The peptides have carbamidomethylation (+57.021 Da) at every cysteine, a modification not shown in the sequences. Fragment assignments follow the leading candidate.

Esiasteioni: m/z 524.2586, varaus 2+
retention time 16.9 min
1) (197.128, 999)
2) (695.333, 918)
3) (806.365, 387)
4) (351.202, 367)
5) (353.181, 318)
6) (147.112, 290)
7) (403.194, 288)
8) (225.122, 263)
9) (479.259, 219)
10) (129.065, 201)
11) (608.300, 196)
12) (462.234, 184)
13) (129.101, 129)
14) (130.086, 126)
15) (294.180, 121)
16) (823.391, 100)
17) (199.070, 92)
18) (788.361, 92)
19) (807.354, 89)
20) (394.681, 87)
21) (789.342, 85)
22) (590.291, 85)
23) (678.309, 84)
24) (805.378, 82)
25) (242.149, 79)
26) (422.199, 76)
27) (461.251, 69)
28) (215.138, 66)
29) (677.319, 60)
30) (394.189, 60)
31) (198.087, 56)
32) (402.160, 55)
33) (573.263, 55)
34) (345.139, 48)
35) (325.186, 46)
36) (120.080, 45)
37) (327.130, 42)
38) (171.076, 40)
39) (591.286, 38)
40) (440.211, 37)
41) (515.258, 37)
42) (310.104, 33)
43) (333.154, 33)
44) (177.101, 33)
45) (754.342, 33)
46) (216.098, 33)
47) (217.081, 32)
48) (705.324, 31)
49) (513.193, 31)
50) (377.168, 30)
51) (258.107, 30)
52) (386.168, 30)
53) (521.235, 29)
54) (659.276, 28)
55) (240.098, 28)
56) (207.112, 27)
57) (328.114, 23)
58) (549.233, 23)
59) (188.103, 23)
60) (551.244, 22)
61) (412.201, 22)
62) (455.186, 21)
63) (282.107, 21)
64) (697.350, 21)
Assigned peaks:
- 147.112: y1
- 294.180: y2
- 351.202: y3
- 479.259: y4
- 608.300: y5
- 695.333: y6
- 823.391: y7
- 412.201: y7++
- 225.122: b2
- 353.181: b3
- 440.211: b4
- 129.101: y1-H2O
- 130.086: y1-NH3
- 461.251: y4-H2O
- 462.234: y4-NH3
- 590.291: y5-H2O
- 677.319: y6-H2O
- 678.309: y6-NH3
- 805.378: y7-H2O
- 806.365: y7-NH3
- 403.194: y7-H2O++
- 207.112: b2-H2O
- 422.199: b4-H2O
- 551.244: b5-H2O
- 197.128: a2
- 325.186: a3
- 188.103: int. QS-CO
- 198.087: int. QS-H2O
- 199.070: int. SE-H2O
- 216.098: int. QS
- 217.081: int. SE
- 240.098: int. EQ-H2O
- 242.149: int. IQ
- 258.107: int. EQ
- 327.130: int. QSE-H2O
- 333.154: int. QGF
- 345.139: int. QSE
- 402.160: int. SEQG
- 120.080: immonium F
Best match: (-18.01)-EIQSEQGFK
Reliability: more likely than not, 75%

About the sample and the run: Organism(s): Caenorhabditis elegans. Experimental condition: material: embryos; treatment: heat stress (26 °C); extract: GFP-Trap immunoprecipitation. Proteins were digested with trypsin. Instrument used: Orbitrap Exploris 480. Fragmentation used: HCD.